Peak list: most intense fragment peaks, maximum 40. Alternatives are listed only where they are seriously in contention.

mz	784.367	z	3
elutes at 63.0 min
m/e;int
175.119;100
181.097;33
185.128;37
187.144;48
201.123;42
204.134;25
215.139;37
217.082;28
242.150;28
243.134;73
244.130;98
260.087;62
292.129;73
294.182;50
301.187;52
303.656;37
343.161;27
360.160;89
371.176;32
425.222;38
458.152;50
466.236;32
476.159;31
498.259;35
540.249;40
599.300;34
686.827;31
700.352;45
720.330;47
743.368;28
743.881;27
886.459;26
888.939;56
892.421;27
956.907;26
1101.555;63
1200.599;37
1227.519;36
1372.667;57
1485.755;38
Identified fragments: {"175.119": "y1 +R", "498.259": "y3 +WH", "599.300": "y4 +T", "700.352": "y5 +T", "886.459": "y6 +K[Carboxymethyl]", "1101.555": "y8 +SQ", "1200.599": "y9 +V", "1372.667": "y11 +GD", "686.827": "y11²⁺", "1485.755": "y12 +L", "743.368": "y12²⁺", "888.939": "y14²⁺ +YQ", "260.087": "b3 +SGD", "476.159": "b5 +SE", "458.152": "b5-H2O"}
Candidate: SGDSEVYQLGDVSQK[Carboxymethyl]TTWHR (75%)

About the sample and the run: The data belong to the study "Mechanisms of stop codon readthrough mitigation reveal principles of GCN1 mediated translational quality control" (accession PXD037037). The study's record names Caenorhabditis elegans and Homo sapiens. The proteins underwent trypsin digestion. Setup: Q Exactive HF, HCD.